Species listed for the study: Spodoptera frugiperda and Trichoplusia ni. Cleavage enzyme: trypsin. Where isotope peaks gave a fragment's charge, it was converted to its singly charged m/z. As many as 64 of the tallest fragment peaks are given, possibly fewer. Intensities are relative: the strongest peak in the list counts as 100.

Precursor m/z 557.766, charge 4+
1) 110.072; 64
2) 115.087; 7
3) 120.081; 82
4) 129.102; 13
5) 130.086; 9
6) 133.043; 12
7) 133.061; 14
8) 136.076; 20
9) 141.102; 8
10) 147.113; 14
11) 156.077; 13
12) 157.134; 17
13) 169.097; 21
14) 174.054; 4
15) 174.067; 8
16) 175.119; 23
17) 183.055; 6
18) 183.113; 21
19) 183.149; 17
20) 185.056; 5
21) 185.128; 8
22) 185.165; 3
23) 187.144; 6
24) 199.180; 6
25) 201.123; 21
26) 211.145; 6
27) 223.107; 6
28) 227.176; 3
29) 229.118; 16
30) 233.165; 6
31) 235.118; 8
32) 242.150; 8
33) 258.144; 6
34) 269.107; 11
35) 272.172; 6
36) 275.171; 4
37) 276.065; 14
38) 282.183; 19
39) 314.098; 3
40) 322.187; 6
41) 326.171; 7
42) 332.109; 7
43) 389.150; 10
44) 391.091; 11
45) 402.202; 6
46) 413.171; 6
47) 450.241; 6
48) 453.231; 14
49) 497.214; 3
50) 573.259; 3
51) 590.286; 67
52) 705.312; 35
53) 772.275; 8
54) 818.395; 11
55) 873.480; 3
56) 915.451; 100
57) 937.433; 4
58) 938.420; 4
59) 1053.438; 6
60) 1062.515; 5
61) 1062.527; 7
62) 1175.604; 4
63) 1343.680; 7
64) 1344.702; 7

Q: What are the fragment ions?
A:
915.451: y7
120.081: immonium F
590.286: y4
110.072: immonium H
705.312: y5
175.119: y1
201.123: a2
169.097: int(PA)
282.183: int(PAL)
157.134: int(AL-CO)
183.149: int(PI-CO)
229.118: b2
453.231: y3
276.065: int(DC(+57.02))
133.043: immonium C(cam)
818.395: y6
269.107: int(MH)
391.091: int(DC(+57.02)D)
389.150: b3
185.128: int(AL)
141.102: int(PA-CO)
235.118: int(HP)
1343.680: y11
326.171: int(PID)
322.187: y2
211.145: int(PI)
1053.438: b9
1062.515: y8
1175.604: y9
573.259: y4-NH3
497.214: int(DLMH)

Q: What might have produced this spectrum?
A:
- LDC(+57.02)DLMHPALFPIDHMFR - firm, 99%